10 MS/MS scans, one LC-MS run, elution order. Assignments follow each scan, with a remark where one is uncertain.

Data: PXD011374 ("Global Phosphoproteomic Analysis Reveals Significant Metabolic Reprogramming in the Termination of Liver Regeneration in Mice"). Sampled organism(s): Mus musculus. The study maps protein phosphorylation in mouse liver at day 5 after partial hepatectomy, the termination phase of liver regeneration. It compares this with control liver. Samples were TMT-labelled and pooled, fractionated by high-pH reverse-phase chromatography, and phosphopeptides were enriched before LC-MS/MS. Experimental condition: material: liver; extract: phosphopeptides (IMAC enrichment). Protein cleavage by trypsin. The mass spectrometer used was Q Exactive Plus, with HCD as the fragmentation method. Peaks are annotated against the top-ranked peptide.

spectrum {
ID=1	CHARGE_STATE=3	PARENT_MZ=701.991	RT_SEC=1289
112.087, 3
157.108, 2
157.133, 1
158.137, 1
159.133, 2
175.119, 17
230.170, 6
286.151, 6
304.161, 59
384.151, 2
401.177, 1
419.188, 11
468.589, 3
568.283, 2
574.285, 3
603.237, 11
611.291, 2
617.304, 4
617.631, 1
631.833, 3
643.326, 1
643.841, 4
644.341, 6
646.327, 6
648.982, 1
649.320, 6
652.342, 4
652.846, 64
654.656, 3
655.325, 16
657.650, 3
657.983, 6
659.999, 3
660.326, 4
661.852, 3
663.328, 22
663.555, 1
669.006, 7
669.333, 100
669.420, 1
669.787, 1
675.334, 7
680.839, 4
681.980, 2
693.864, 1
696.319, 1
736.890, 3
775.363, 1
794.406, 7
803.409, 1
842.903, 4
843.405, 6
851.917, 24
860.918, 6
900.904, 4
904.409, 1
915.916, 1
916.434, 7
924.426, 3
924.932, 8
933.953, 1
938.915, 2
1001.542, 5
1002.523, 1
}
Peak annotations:
| m/z | ion |
|---|---|
| 175.119 | y1 |
| 304.161 | y2 |
| 419.188 | y3 |
| 646.327 | b4 |
| 775.363 | b5 |
| 843.405 | b10 2+ |
| 900.904 | b11 2+ |
| 157.108 | y1-H2O |
| 286.151 | y2-H2O |
| 401.177 | y3-H2O |
| 603.237 | y5-H3PO4 |
| 680.839 | y9-H3PO4 2+ |
| 693.864 | b8-NH3 2+ |
| 736.890 | b9-H3PO4 2+ |
| 794.406 | b10-H3PO4 2+ |
| 851.917 | b11-H3PO4 2+ |
| 916.434 | b12-H3PO4 2+ |
| 669.333 | parent-H3PO4 3+ |
| 696.319 | parent-NH3 3+ |
| 112.087 | Imm-R-NH3 |
| 230.170 | intact tag |
Leading candidate: [+229.1629]-GETEERK[+229.1629]DS[+79.9663]DDER
Posterior probability: 0.99
Mods: a TMT 6/10/11-plex tag on the N-terminus, a TMT 6/10/11-plex tag on K7 and phosphorylation on S9; Matched intensity: 55%; Source protein: GTPase-activating protein and VPS9 domain-containing protein 1 (Gapvd1, Q6PAR5); Protein positions: 956-968; Protein's organism: Mus musculus; Order taken from the database: G1-E4, R6-D10

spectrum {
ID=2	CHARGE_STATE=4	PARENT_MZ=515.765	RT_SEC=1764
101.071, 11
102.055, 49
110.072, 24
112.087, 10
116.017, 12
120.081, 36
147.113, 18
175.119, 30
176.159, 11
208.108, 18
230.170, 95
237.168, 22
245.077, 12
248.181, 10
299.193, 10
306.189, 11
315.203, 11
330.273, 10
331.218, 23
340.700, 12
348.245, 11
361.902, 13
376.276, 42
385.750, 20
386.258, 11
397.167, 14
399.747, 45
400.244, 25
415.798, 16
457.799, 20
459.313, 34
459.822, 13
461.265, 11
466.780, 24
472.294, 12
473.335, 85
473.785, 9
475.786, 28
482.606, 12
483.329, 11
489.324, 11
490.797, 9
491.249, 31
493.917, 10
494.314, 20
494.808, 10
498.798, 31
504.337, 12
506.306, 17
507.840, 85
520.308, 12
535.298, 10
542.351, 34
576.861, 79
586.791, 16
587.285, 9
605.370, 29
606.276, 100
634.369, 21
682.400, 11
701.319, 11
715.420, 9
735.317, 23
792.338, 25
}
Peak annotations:
| m/z | ion |
|---|---|
| 376.276 | y1 |
| 237.168 | y2 2+ |
| 415.798 | y3 2+ |
| 459.313 | y4 2+ |
| 507.840 | y5 2+ |
| 331.218 | b1 |
| 491.249 | b2 |
| 606.276 | b3 |
| 735.317 | b4 |
| 792.338 | b5 |
| 542.351 | y6-H3PO4 2+ |
| 102.055 | Imm-E |
| 230.170 | intact tag |
Leading candidate: [+229.1629]-TC[+57.0215]DEGSS[+79.9663]PSK[+229.1629]PK[+229.1629]
Posterior probability: 0.95
Mods: a TMT 6/10/11-plex tag on the N-terminus, carbamidomethylation on C2, phosphorylation on S7, a TMT 6/10/11-plex tag on K10 and a TMT 6/10/11-plex tag on K12; Matched intensity: 38%; Source protein: NK-tumor recognition protein (Nktr, P30415); Protein positions: 1054-1065; Protein's organism: Mus musculus; Order taken from the database: S6-S7

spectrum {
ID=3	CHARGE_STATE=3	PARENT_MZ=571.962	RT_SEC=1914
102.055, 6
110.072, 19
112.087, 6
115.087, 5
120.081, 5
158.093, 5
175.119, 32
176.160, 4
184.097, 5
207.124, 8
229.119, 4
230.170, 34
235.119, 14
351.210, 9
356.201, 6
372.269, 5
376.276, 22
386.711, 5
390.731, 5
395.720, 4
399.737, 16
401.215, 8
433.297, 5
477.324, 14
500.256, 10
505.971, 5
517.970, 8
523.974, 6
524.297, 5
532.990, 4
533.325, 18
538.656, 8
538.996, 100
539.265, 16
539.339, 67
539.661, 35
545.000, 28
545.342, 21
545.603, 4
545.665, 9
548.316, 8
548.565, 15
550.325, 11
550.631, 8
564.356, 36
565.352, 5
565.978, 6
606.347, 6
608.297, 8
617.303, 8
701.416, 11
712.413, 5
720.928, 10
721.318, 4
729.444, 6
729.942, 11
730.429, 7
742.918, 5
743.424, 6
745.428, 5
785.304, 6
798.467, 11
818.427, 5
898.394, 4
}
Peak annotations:
| m/z | ion |
|---|---|
| 376.276 | y1 |
| 477.324 | y2 |
| 564.356 | y3 |
| 701.416 | y4 |
| 351.210 | y4 2+ |
| 798.467 | y5 |
| 399.737 | y5 2+ |
| 390.731 | y5-H2O 2+ |
| 785.304 | b5-H2O |
| 818.427 | b6-H3PO4 |
| 898.394 | b6-H2O |
| 550.631 | parent-CH4SO 3+ |
| 110.072 | Imm-H |
| 230.170 | intact tag |
Leading candidate: [+229.1629]-S[+79.9663]M[+15.9949]TASLPHSTK[+229.1629]
Posterior probability: 0.60
Alternative assignments: [+229.1629]-SM[+15.9949]T[+79.9663]ASLPHSTK[+229.1629] - 0.30; [+229.1629]-SM[+15.9949]TAS[+79.9663]LPHSTK[+229.1629] - 0.10
The fragments leave the site open.
Source protein: Macrophage scavenger receptor types I and II (Msr1, P30204); Protein positions: 32-42; Protein's organism: Mus musculus

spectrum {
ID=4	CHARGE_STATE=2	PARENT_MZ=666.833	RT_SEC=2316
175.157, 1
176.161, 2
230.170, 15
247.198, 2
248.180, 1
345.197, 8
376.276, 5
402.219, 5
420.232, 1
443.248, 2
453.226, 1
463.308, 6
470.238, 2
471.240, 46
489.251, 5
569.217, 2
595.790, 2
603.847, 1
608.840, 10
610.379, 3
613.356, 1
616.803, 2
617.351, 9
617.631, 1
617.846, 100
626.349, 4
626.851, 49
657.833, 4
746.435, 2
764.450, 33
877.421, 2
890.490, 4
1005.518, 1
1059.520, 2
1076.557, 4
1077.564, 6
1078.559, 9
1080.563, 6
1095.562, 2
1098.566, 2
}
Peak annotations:
| m/z | ion |
|---|---|
| 376.276 | y1 |
| 463.308 | y2 |
| 610.379 | y3 |
| 764.450 | y5 |
| 345.197 | b1 |
| 402.219 | b2 |
| 569.217 | b3 |
| 746.435 | y5-H2O |
| 890.490 | y7-H3PO4 |
| 471.240 | b3-H3PO4 |
| 617.846 | parent-H3PO4 2+ |
| 657.833 | parent-H2O 2+ |
| 230.170 | intact tag |
Leading candidate: [+229.1629]-DGS[+79.9663]PGFSK[+229.1629]
Posterior probability: 0.99
Mods: a TMT 6/10/11-plex tag on the N-terminus, phosphorylation on S3 and a TMT 6/10/11-plex tag on K8; Matched intensity: 64%; Source protein: Glycine N-methyltransferase (Gnmt, Q9QXF8); Protein positions: 231-238; Protein's organism: Mus musculus; Order taken from the database: P4-G5

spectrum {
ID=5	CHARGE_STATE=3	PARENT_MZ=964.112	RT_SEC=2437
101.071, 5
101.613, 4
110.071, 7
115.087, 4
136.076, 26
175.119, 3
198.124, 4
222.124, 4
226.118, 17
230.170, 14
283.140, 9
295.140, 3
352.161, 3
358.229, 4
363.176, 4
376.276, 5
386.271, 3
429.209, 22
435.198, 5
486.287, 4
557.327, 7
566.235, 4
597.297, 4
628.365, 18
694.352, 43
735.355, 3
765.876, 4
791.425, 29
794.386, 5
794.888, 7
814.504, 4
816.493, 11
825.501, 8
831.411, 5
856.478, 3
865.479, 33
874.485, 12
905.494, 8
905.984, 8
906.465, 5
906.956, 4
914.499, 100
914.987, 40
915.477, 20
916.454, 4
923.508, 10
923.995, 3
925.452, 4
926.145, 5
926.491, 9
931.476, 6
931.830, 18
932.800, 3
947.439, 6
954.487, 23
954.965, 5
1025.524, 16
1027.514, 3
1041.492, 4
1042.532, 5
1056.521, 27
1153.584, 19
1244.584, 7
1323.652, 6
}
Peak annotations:
| m/z | ion |
|---|---|
| 429.209 | y4 |
| 597.297 | y6 |
| 694.352 | y7 |
| 831.411 | y8 |
| 1056.521 | y10 |
| 1244.584 | y12 |
| 735.355 | y14 2+ |
| 358.229 | b1 |
| 486.287 | b2 |
| 557.327 | b3 |
| 628.365 | b4 |
| 791.425 | b5 |
| 954.487 | b6 |
| 1025.524 | b7 |
| 1153.584 | b8 |
| 1323.652 | b10-H3PO4 |
| 926.491 | a6 |
| 283.140 | int(PQG) |
| 363.176 | int(PQH) |
| 101.071 | Imm-Q |
| 110.071 | Imm-H |
| 136.076 | Imm-Y |
| 230.170 | intact tag |
Leading candidate: [+229.1629]-QQAAYYAQTS[+79.9663]PQGMPQHPPAPQGQ
Posterior probability: 0.90
Alternative assignments: [+229.1629]-QQAAYYAQT[+79.9663]SPQGMPQHPPAPQGQ - 0.10
The fragments leave the site open.
Mods: a TMT 6/10/11-plex tag on the N-terminus and phosphorylation on S10; Matched intensity: 43%; Source protein: Far upstream element-binding protein 1 (Fubp1, A0A0G2JGW9); Protein positions: 620-643; Protein's organism: Mus musculus; Order taken from the database: T9-S10, P11-Q12, G13-M14, P15-Q16, P19-A20, P21-Q24

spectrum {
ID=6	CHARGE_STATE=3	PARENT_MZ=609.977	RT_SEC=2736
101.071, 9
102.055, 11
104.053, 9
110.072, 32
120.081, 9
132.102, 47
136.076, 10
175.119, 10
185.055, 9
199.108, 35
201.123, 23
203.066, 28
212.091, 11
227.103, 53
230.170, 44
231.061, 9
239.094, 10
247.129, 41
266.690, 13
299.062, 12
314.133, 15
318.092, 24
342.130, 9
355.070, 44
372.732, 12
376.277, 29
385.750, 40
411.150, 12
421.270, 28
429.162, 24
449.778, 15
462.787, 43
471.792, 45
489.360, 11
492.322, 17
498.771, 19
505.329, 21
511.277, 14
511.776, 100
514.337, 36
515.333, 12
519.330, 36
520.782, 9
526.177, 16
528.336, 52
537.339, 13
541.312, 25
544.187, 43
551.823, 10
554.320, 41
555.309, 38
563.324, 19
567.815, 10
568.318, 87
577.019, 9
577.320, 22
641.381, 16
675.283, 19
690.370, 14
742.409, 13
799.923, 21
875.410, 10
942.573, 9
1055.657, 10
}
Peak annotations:
| m/z | ion |
|---|---|
| 132.102 | y1 |
| 247.129 | y2 |
| 675.283 | y6 |
| 520.782 | b5 2+ |
| 577.320 | b6 2+ |
| 690.370 | b8 2+ |
| 385.750 | b3-H3PO4 2+ |
| 421.270 | b4-H3PO4 2+ |
| 942.573 | b5-H3PO4 |
| 471.792 | b5-H3PO4 2+ |
| 511.776 | b5-H2O 2+ |
| 1055.657 | b6-H3PO4 |
| 528.336 | b6-H3PO4 2+ |
| 568.318 | b6-H2O 2+ |
| 641.381 | b8-H3PO4 2+ |
| 742.409 | b10-H3PO4 2+ |
| 799.923 | b11-H3PO4 2+ |
| 314.133 | int(PES) |
| 318.092 | int(SDD) |
| 429.162 | int(PESD) |
| 544.187 | int(PESDD) |
| 102.055 | Imm-E |
| 230.170 | intact tag |
Leading candidate: [+229.1629]-K[+229.1629]NS[+79.9663]ATIPESDDL
Posterior probability: 0.99
Mods: a TMT 6/10/11-plex tag on the N-terminus, a TMT 6/10/11-plex tag on K1 and phosphorylation on S3; Matched intensity: 48%; Source protein: Histidine ammonia-lyase (Hal, P35492); Protein positions: 646-657; Protein's organism: Mus musculus; Order taken from the database: K1-T5, P7-E8, S9-D10

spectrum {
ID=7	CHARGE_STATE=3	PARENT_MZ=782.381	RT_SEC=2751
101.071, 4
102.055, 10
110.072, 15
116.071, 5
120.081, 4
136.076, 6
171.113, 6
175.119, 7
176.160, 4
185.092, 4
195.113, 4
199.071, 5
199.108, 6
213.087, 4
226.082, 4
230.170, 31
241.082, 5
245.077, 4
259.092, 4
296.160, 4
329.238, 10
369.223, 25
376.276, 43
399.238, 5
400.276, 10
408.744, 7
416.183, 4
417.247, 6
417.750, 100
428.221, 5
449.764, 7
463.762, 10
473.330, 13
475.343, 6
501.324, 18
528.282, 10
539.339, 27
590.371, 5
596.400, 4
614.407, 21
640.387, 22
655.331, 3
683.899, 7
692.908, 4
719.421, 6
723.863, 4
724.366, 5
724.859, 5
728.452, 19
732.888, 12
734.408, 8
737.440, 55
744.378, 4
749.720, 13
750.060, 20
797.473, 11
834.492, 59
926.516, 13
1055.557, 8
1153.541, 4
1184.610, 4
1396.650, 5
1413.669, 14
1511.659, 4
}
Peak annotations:
| m/z | ion |
|---|---|
| 376.276 | y1 |
| 539.339 | y2 |
| 640.387 | y3 |
| 737.440 | y4 |
| 369.223 | y4 2+ |
| 834.492 | y5 |
| 417.750 | y5 2+ |
| 329.238 | b1 |
| 400.276 | b2 |
| 501.324 | b3 |
| 614.407 | b4 |
| 728.452 | b5 |
| 1153.541 | b8 |
| 1511.659 | b11 |
| 408.744 | y5-H2O 2+ |
| 596.400 | b4-H2O |
| 797.473 | b6-H3PO4 |
| 926.516 | b7-H3PO4 |
| 1055.557 | b8-H3PO4 |
| 1184.610 | b9-H3PO4 |
| 1413.669 | b11-H3PO4 |
| 473.330 | a3 |
| 749.720 | parent-H3PO4 3+ |
| 171.113 | int(PT-CO) |
| 185.092 | int(DP-CO) |
| 195.113 | int(PP) |
| 199.108 | int(PT) |
| 213.087 | int(DP) |
| 241.082 | int(EE-H2O) |
| 259.092 | int(EE) |
| 296.160 | int(PPT) |
| 102.055 | Imm-E |
| 136.076 | Imm-Y |
| 230.170 | intact tag |
| 750.060 | parent-H3PO4 3+ isotope |
Leading candidate: [+229.1629]-VATLNS[+79.9663]EEENDPPTYK[+229.1629]
Posterior probability: 0.99
Mods: a TMT 6/10/11-plex tag on the N-terminus, phosphorylation on S6 and a TMT 6/10/11-plex tag on K16; Matched intensity: 78%; Source protein: Vigilin (Hdlbp, Q8VDJ3); Protein positions: 26-41; Protein's organism: Mus musculus; Order taken from the database: S6-E8, E9-D11

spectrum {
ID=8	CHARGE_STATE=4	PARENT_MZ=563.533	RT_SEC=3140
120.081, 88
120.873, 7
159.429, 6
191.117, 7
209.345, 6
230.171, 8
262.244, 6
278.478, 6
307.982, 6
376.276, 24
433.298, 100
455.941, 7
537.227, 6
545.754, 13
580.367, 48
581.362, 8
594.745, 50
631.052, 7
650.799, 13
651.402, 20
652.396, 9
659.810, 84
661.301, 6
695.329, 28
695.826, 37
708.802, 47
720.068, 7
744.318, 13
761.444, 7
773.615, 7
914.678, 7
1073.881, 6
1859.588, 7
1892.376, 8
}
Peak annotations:
| m/z | ion |
|---|---|
| 376.276 | y1 |
| 433.298 | y2 |
| 580.367 | y3 |
| 651.402 | y4 |
| 537.227 | b6 2+ |
| 594.745 | b7 2+ |
| 708.802 | b9 2+ |
| 744.318 | b10 2+ |
| 545.754 | b7-H3PO4 2+ |
| 659.810 | b9-H3PO4 2+ |
| 695.329 | b10-H3PO4 2+ |
| 120.081 | Imm-F |
| 230.171 | intact tag |
| 695.826 | b10-H3PO4 2+ isotope |
Leading candidate: [+229.1629]-RFES[+79.9663]EDDIDALAFGK[+229.1629]
Posterior probability: 0.99
Mods: a TMT 6/10/11-plex tag on the N-terminus, phosphorylation on S4 and a TMT 6/10/11-plex tag on K15; Matched intensity: 80%; Source protein: Stabilin-2 (Stab2, Q8R4U0); Protein positions: 2500-2514; Protein's organism: Mus musculus; Order taken from the database: R1-D6, I8-D9

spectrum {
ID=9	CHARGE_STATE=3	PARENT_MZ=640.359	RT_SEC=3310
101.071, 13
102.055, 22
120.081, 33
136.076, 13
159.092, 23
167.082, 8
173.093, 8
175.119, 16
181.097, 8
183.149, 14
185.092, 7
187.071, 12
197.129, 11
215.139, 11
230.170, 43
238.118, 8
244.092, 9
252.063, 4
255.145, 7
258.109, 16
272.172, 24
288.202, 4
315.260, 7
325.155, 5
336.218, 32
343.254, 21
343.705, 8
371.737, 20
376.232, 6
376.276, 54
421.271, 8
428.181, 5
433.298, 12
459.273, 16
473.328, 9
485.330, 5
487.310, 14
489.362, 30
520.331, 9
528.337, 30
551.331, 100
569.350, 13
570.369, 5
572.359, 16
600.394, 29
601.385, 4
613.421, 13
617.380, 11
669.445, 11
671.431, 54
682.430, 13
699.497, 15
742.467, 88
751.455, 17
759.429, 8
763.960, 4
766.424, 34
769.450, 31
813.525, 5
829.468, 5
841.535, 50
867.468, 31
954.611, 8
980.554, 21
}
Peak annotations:
| m/z | ion |
|---|---|
| 175.119 | y1 |
| 272.172 | y2 |
| 325.155 | y5 2+ |
| 766.424 | y14 2+ |
| 487.310 | b3 |
| 600.394 | b4 |
| 671.431 | b5 |
| 742.467 | b6 |
| 841.535 | b7 |
| 954.611 | b8 |
| 255.145 | y2-NH3 |
| 551.331 | y5-H3PO4 |
| 867.468 | y8-H3PO4 |
| 980.554 | y9-H3PO4 |
| 197.129 | int(LT-H2O) |
| 215.139 | int(LT) |
| 101.071 | Imm-Q |
| 230.170 | intact tag |
Leading candidate: [+229.1629]-TGVLAAVLTSQPS[+79.9663]IPR
Posterior probability: 0.80
Alternative assignments: [+229.1629]-TGVLAAVLTS[+79.9663]QPSIPR - 0.15
The fragments leave the site open.
Source protein: RalBP1-associated Eps domain-containing protein 1 (Reps1, O54916); Protein positions: 723-738; Protein's organism: Mus musculus

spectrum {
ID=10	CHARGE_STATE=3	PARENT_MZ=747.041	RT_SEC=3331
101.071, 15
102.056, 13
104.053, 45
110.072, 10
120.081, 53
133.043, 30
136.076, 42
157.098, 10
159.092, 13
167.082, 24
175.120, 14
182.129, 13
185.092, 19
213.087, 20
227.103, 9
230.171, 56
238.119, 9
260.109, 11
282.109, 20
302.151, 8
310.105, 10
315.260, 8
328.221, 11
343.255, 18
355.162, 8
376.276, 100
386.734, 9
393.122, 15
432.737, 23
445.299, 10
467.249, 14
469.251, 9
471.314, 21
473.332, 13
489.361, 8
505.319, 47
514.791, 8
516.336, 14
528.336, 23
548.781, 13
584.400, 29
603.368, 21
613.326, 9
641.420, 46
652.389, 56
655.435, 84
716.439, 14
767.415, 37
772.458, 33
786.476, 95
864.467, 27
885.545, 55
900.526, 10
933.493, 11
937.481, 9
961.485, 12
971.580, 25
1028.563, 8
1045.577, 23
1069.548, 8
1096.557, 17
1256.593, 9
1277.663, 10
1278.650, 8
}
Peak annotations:
| m/z | ion |
|---|---|
| 376.276 | y1 |
| 505.319 | y2 |
| 652.389 | y3 |
| 767.415 | y4 |
| 864.467 | y5 |
| 432.737 | y5 2+ |
| 343.255 | b1 |
| 471.314 | b2 |
| 584.400 | b3 |
| 655.435 | b4 |
| 786.476 | b5 |
| 885.545 | b6 |
| 1045.577 | b7 |
| 933.493 | y6-H3PO4 |
| 467.249 | y6-H3PO4 2+ |
| 1096.557 | y7-H3PO4 |
| 548.781 | y7-H3PO4 2+ |
| 1256.593 | y8-H3PO4 |
| 1277.663 | b9-H3PO4 |
| 315.260 | a1 |
| 185.092 | int(PD-CO) |
| 213.087 | int(PD) |
| 260.109 | int(VC[+57.0215]) |
| 101.071 | Imm-Q |
| 102.056 | Imm-E |
| 104.053 | Imm-M |
| 120.081 | Imm-F |
| 133.043 | Imm-C(cam) |
| 136.076 | Imm-Y |
| 230.171 | intact tag |
Leading candidate: [+229.1629]-IQLAMVC[+57.0215]YS[+79.9663]PDFEK[+229.1629]
Posterior probability: 0.90
Mods: a TMT 6/10/11-plex tag on the N-terminus, carbamidomethylation on C7, phosphorylation on S9 and a TMT 6/10/11-plex tag on K14; Matched intensity: 68%; Source protein: Glutathione S-transferase Mu 2 (Gstm2, P15626); Protein positions: 109-122; Protein's organism: Mus musculus; Order taken from the database: Y8-S9